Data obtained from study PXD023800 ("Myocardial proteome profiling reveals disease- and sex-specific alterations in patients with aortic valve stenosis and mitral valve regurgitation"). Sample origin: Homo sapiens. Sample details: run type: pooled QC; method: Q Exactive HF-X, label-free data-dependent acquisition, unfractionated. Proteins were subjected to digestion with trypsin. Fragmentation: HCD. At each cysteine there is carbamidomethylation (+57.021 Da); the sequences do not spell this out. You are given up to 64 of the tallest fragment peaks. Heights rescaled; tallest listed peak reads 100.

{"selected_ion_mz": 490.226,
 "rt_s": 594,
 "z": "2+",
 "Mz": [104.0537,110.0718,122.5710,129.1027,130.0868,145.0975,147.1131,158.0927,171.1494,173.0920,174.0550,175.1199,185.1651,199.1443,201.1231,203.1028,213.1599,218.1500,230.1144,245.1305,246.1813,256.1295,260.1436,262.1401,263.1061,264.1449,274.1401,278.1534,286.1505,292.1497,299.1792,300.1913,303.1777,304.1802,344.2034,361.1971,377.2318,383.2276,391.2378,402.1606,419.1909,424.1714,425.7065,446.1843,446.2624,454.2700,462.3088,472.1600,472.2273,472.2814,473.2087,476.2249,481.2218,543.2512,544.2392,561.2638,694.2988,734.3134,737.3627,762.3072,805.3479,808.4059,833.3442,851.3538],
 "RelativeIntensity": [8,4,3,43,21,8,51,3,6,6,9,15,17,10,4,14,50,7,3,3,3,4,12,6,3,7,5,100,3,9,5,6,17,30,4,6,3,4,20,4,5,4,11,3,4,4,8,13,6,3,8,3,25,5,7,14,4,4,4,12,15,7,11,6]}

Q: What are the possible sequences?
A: EREEW[+31.9898]AK (prob. 90%)

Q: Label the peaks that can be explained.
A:
129.1027: y1-H2O
130.0868: y1-NH3
147.1131: y1
201.1231: y2-NH3
218.1500: y2
286.1505: b2
419.1909: y3-NH3
425.7065: y6++
481.2218: precursor-H2O++
544.2392: b4
694.2988: y5
734.3134: a5
762.3072: b5
805.3479: a6
833.3442: b6

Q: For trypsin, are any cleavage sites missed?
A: Cleavage did not occur after R2; the total is 1.

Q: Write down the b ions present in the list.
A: b2, b4, b5 and b6.